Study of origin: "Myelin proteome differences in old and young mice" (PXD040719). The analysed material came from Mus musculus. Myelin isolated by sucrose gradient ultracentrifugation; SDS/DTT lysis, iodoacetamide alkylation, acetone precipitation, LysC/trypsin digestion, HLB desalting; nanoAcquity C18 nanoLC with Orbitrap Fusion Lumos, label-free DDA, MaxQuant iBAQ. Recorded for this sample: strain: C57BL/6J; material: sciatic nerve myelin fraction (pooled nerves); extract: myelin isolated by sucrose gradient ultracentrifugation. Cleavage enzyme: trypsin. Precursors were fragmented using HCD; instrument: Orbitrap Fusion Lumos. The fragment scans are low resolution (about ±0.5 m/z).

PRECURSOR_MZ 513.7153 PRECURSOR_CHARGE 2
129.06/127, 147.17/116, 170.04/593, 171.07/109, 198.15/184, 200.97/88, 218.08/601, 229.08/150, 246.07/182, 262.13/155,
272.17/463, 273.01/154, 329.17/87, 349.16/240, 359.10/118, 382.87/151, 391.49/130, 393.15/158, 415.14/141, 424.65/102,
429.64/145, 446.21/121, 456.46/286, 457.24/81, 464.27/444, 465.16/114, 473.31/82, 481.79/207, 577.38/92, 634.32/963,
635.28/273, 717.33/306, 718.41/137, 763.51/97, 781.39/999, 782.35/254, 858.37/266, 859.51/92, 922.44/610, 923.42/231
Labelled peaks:
129.06  y1-H2O
147.17  y1
218.08  a2
229.08  b2-NH3
246.07  b2
262.13  y2
349.16  y3
393.15  b3
446.21  y4-H2O
464.27  y4
465.16  y4 iso1
577.38  y5
634.32  y6
635.28  y6 iso1
781.39  y7
782.35  y7 iso1
Peptide: NMM(ox)GLDSDK (confidence 0.99)
Modifications: oxidation on M3 | Calculated monoisotopic mass: 1025.4158 Da | Share of listed intensity explained: 51% | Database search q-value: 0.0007 | Stretches of unproven order: N1-M2